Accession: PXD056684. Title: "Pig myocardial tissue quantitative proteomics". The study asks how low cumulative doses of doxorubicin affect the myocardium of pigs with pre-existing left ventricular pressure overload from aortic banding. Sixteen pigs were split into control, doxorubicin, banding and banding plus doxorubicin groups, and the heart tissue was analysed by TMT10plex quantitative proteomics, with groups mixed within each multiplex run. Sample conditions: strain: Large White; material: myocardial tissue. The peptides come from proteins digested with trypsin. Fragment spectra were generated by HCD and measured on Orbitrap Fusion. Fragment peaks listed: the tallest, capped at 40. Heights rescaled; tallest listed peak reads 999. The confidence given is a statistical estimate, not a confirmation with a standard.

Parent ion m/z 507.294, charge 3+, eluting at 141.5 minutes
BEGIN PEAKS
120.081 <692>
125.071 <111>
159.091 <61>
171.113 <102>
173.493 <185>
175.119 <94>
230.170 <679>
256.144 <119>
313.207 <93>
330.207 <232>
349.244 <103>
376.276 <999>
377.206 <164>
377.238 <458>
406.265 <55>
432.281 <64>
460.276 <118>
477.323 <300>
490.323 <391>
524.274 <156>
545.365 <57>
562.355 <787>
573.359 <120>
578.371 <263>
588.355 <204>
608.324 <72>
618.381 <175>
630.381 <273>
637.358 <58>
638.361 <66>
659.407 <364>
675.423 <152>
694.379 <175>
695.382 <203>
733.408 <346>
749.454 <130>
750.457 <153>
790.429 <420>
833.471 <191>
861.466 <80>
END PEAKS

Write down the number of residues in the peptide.
The peptide has 9 residues.

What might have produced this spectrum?
[+229.1629]-FLQDGAPWK[+229.1629] 99%

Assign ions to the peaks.
y1 at 376.276, y2 at 562.355, imm(F) at 120.081, tag ion at 230.170, b1 at 377.238, b5 at 790.429, b2 at 490.323, y3 at 659.407, b4 at 733.408, y3 2+ at 330.207, a6 at 833.471, b3 at 618.381, a1 at 349.244, b6 at 861.466, imm(W) at 159.091
Probable second peptide in the scan: [+229.1629]-M[+15.9949]FLGFPTTK[+229.1629] (3+), giving y2 at 477.323, b2 at 524.274, y3 at 578.371, b3 at 637.358, y4 at 675.423, b4 at 694.379